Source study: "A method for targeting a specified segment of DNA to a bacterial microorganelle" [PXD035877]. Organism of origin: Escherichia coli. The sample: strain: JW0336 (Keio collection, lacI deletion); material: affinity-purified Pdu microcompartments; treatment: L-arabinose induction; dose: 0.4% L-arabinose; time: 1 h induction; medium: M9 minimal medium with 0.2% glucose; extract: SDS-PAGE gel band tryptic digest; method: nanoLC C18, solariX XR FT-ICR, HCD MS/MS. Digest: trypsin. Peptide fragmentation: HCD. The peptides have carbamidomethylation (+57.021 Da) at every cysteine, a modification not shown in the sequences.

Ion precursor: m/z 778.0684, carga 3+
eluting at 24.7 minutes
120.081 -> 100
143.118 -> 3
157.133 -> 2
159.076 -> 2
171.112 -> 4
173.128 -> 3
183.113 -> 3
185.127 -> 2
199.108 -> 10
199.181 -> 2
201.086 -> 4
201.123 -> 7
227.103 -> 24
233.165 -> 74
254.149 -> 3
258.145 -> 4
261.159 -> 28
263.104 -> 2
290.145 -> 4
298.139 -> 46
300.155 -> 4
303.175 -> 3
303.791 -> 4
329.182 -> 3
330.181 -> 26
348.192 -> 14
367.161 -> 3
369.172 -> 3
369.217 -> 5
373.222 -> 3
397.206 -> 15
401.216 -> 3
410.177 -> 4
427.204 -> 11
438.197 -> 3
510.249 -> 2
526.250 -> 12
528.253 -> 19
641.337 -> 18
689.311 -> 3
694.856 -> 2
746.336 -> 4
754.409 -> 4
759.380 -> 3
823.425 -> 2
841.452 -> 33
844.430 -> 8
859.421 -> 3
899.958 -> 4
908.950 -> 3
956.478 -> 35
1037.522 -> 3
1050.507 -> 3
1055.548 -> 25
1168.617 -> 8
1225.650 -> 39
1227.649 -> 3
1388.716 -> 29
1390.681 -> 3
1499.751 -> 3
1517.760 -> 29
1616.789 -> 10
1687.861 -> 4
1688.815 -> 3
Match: FLSAPEAVEYGLVDSILTHRN(+0.98)
Match confidence: very strong, 99%
Also possible: none found
Error: +3.7 ppm; Explained intensity: 90%; Backbone bonds with an ion: 16 of 20; Neutral mass: 2331.183 Da
Fragment assignments: 290.145 = y2 +RN(+0.98), 427.204 = y3 +H, 528.253 = y4 +T, 641.337 = y5 +L, 754.409 = y6 +I, 841.452 = y7 +S, 956.478 = y8 +D, 1055.548 = y9 +V, 1168.617 = y10 +L, 1225.650 = y11 +G, 1388.716 = y12 +Y, 694.856 = y12(2+), 1517.760 = y13 +E, 759.380 = y13(2+), 1687.861 = y15 +AV, 844.430 = y15(2+), 908.950 = y16(2+) +E, 261.159 = b2 +FL, 348.192 = b3 +S, 410.177 = y3-17, 510.249 = y4-18, 1037.522 = y9-18, 1499.751 = y13-18, 899.958 = y16-18(2+), 330.181 = b3-18, 401.216 = b4-18, 233.165 = a2, 143.118 = internal AV-28, 159.076 = internal SA, 171.112 = internal AV, 173.128 = internal LS-28, 183.113 = internal LS-18, 199.108 = internal PE-28, 201.086 = internal EA, 201.123 = internal LS, 227.103 = internal PE, 298.139 = internal APE, 300.155 = internal EAV, 397.206 = internal PEAV, 526.250 = internal PEAVE, 689.311 = internal PEAVEY, 120.081 = immonium F